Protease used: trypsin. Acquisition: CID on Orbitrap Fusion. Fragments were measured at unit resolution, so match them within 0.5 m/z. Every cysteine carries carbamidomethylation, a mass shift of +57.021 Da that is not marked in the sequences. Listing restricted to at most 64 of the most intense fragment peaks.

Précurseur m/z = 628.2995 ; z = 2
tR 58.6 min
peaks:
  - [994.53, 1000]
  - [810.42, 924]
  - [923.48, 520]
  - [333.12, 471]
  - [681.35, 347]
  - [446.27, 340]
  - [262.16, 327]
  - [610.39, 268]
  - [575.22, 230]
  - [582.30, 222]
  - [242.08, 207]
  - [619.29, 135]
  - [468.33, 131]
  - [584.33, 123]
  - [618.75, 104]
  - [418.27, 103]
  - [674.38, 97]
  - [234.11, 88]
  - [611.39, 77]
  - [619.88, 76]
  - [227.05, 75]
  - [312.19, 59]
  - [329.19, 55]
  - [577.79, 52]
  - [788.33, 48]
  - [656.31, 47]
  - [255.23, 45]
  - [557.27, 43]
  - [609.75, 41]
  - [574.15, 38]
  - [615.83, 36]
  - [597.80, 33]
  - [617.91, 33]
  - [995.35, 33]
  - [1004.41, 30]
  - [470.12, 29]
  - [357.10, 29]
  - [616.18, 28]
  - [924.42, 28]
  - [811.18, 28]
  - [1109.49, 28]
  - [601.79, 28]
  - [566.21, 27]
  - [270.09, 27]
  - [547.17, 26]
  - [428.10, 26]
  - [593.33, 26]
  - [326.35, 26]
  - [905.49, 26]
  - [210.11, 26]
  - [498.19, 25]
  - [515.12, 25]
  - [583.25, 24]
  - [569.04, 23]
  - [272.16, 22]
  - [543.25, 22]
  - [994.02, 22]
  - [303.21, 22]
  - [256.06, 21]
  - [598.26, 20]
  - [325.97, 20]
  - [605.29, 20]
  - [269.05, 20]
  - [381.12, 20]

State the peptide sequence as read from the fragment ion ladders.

Converting the precursor at m/z 628.2995 (2+) to neutral mass gives 1254.584 Da.

y ions read from the C-terminal end; the starting point is water plus a proton (19.018):
y ion 381.12: +362.10 = a gap of unknown composition
y ion 468.33: +87.21 = S
y ion 582.30: +113.97 = N
y ion 681.35: +99.05 = V
y ion 810.42: +129.07 = E
y ion 923.48: +113.06 = L/I
y ion 994.53: +71.05 = A
End of the y ladder to MH+: 261.06 = a gap consistent with C(+57.02) + T, or F + N, or M(+15.99) + N

b series, read from the N-terminus, starting from a proton (1.007):
b2 262.16: +261.15 = a gap consistent with C(+57.02) + T, or F + N, or M(+15.99) + N
b3 333.12: +70.96 = A
b4 446.27: +113.15 = L/I
b5 575.22: +128.95 = E
b6 674.38: +99.16 = V
b7 788.33: +113.95 = N
b ion 1109.49: +321.16 = a gap of unknown composition
Between the last b ion and the whole peptide (MH+ - H2O): 128.09 = K/Q

The complement of y 381.12 lies 234.01 from b 1109.49: a gap consistent with A + Y, or F + S, or H + P, or M(+15.99) + S

The steps fix <261.15>ALEVNS<234.01>(K/Q), where a mass stands for residues that they leave open. L = Leu or Ile.

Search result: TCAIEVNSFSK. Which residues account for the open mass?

TC[Carbamidomethyl] accounts for the 261.15 gap (calc. 261.078).
FS accounts for the 234.01 gap (calc. 234.100).
The peptide's calculated mass is 1254.591 Da.

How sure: 0.99
Peaks accounted for: y_2+ or a_2+ = 234.11; b_2+ = 262.16; b_3+ = 333.12; y_3+ = 381.12; a_4+ = 418.27; b_4+ = 446.27; y_4+ = 468.33; b_5-H2O+ = 557.27; b_5+ = 575.22; y_10++ = 577.79; y_5+ = 582.30; y_5+ 13C = 583.25; p-H2O++ = 619.29; b_6-H2O+ = 656.31; b_6+ = 674.38; y_6+ = 681.35; b_7+ = 788.33; y_7+ = 810.42; y_8-H2O+ = 905.49; y_8+ = 923.48; y_8+ 13C = 924.42; y_9+ = 994.53; y_9+ 13C = 995.35; b_9-H2O+ = 1004.41; b_10+ = 1109.49